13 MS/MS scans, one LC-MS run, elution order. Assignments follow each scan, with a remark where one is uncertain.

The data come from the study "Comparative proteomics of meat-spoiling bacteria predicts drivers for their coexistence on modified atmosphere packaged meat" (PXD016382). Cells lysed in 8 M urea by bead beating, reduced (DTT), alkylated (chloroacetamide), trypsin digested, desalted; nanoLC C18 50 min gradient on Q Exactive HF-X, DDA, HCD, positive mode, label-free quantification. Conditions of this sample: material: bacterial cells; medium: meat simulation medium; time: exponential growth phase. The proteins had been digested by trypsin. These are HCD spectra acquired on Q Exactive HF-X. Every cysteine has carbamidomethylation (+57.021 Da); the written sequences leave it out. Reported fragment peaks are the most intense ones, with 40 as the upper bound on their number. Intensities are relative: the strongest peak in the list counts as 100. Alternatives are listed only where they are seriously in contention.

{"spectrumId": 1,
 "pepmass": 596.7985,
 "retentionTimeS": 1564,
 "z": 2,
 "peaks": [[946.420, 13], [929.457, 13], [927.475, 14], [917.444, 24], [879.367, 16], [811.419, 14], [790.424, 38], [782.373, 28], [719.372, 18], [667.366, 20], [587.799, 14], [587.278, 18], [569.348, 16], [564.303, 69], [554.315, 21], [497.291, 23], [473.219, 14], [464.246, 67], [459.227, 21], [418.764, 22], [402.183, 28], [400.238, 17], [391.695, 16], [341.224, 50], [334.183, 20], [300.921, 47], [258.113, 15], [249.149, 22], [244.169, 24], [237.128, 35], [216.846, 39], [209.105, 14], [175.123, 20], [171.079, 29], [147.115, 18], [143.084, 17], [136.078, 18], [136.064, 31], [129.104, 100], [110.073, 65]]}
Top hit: no confident match

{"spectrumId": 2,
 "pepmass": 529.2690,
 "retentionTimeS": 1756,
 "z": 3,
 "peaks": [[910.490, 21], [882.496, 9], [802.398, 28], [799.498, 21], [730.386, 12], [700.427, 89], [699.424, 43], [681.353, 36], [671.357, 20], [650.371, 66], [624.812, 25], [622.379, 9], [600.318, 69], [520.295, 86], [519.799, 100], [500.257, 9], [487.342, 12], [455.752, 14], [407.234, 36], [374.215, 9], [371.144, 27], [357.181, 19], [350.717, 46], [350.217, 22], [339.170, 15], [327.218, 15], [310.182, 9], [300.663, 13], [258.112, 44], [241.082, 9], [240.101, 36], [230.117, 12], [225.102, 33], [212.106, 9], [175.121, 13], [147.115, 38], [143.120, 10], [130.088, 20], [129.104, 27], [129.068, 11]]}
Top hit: SHLANVPEDRYER
How sure: 0.30
Alternative assignments: nothing close
Fragment matches: 175.121 (y(1)), 624.812 (y(10)^2+), 681.353 (y(11)^2+), 225.102 (b(2)), 310.182 (a(3))

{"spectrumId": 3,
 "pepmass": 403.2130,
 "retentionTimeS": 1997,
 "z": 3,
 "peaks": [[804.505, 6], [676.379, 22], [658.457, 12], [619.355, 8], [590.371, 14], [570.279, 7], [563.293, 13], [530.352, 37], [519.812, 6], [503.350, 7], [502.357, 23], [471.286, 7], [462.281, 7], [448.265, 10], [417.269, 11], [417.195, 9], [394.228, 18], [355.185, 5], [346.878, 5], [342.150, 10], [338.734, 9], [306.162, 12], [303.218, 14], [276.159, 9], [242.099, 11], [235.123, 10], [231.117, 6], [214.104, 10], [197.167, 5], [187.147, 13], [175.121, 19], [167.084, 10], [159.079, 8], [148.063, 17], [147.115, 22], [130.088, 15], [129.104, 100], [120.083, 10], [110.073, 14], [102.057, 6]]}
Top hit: not identified

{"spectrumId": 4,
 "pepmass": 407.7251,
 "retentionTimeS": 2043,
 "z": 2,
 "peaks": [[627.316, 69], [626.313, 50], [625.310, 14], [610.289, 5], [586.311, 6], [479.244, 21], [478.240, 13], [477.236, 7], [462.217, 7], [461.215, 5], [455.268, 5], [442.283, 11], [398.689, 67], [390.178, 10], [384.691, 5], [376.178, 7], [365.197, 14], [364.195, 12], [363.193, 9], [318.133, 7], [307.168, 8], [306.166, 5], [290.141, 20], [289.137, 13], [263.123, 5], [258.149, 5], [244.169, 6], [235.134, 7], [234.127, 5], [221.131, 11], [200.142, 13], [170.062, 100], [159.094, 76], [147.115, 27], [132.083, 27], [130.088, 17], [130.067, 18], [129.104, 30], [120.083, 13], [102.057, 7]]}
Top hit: unknown

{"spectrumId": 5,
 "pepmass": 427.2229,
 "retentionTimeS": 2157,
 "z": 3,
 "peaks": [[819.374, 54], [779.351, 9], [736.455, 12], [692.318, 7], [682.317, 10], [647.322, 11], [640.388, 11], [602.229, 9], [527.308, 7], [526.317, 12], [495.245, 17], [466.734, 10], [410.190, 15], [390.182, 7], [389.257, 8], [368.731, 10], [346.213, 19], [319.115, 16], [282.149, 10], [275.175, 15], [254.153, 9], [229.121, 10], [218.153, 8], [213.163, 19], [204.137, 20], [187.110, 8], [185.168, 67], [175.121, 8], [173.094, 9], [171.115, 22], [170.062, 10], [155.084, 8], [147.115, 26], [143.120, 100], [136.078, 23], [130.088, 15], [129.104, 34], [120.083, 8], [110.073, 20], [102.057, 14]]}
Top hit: no confident match

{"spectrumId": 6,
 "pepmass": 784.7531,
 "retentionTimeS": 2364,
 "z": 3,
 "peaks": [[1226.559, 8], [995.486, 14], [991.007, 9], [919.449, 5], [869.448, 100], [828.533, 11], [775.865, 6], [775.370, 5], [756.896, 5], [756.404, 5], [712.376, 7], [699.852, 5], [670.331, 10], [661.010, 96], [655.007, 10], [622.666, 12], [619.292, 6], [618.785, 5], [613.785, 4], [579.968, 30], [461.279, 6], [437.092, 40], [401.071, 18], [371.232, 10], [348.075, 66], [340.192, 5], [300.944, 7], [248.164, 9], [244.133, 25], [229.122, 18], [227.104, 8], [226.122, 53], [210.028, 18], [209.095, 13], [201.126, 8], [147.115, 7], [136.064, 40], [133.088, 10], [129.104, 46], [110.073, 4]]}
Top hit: unassigned

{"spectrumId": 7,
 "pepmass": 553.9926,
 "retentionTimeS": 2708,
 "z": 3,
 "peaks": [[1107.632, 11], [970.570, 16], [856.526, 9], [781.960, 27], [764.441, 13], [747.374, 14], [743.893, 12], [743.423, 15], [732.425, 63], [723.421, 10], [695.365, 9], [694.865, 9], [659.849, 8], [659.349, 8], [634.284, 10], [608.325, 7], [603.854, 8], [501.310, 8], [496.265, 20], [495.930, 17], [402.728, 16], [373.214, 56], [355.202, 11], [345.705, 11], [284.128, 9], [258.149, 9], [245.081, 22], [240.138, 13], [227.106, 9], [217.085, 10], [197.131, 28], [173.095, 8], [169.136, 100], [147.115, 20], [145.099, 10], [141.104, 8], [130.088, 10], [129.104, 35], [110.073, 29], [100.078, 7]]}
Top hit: TIRSLIDQTKLDTR
How sure: 0.35
Alternative assignments: FIARKNQLQDIANK picked at isotope +1, 0.10
Fragment matches for the leading candidate: 723.421 (y(12)^2+), 743.423 (b(13)^2+), 197.131 (b(2)-H2O)

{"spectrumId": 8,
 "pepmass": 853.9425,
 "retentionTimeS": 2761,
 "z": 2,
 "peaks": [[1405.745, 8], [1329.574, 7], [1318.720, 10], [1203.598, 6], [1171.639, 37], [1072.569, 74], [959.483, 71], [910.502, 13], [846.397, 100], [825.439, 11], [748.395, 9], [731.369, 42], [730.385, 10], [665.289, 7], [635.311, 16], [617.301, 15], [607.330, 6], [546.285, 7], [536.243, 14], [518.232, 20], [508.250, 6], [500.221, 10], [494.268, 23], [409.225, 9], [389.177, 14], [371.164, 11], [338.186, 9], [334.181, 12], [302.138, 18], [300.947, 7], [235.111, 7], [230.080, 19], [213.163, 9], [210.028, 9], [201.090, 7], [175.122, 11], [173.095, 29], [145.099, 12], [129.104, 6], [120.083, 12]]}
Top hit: no peptide assigned

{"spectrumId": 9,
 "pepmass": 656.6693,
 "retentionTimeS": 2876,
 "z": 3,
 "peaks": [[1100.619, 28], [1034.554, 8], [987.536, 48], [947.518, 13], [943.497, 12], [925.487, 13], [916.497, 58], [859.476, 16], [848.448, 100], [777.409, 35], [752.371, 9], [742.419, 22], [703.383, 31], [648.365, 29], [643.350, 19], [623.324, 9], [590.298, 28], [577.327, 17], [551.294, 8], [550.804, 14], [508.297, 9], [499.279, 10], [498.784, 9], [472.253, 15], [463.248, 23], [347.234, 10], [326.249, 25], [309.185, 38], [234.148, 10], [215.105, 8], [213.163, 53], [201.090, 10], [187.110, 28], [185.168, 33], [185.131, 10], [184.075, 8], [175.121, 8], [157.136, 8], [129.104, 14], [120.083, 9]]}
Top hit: unassigned

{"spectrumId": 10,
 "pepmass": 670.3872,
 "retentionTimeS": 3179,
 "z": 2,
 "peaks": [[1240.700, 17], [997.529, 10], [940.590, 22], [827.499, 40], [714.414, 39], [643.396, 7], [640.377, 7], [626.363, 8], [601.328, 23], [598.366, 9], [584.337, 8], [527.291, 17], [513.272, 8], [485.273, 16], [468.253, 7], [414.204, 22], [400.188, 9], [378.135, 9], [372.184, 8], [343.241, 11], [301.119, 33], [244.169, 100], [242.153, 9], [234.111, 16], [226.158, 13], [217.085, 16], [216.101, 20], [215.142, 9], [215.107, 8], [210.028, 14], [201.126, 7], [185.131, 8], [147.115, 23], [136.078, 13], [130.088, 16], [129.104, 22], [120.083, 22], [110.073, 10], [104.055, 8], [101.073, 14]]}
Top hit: QGDIVKINLDPK
How sure: 0.70
Alternative assignments: nothing close
Fragment matches: 147.115 (y(1)), 244.169 (y(2)), 301.119 (b(3)), 414.204 (b(4)), 513.272 (b(5)), 129.104 (y(1)-H2O), 130.088 (y(1)-NH3), 226.158 (y(2)-H2O), 101.073 (a(1))

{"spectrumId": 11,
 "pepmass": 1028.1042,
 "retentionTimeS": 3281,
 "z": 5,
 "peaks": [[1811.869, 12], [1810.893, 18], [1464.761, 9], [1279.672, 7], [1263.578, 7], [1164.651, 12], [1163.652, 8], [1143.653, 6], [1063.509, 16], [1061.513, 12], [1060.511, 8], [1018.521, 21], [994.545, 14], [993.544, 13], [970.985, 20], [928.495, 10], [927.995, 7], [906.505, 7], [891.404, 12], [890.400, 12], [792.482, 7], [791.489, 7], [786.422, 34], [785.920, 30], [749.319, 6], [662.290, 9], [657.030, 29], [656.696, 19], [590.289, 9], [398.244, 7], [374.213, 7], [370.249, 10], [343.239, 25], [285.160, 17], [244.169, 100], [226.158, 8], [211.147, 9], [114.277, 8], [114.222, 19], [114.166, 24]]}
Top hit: no confident match

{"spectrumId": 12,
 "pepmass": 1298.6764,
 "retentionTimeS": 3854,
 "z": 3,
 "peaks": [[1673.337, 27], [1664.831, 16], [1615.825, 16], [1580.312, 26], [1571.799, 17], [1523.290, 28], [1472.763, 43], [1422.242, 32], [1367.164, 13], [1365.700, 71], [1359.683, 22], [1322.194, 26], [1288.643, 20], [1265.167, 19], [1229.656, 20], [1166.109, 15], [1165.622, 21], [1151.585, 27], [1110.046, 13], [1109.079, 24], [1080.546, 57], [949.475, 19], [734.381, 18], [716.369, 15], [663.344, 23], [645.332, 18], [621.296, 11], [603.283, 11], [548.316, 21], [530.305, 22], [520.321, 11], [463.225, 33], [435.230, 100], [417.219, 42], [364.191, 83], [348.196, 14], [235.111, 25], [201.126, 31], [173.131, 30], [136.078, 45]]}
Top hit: unknown

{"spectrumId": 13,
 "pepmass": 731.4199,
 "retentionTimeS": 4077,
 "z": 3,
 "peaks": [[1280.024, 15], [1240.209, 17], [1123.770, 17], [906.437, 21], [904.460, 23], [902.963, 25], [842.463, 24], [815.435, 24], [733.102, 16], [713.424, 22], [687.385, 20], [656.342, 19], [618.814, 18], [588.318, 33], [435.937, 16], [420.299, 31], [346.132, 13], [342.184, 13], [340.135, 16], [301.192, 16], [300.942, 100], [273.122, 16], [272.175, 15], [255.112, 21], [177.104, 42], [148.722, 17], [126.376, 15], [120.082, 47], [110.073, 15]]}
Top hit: unassigned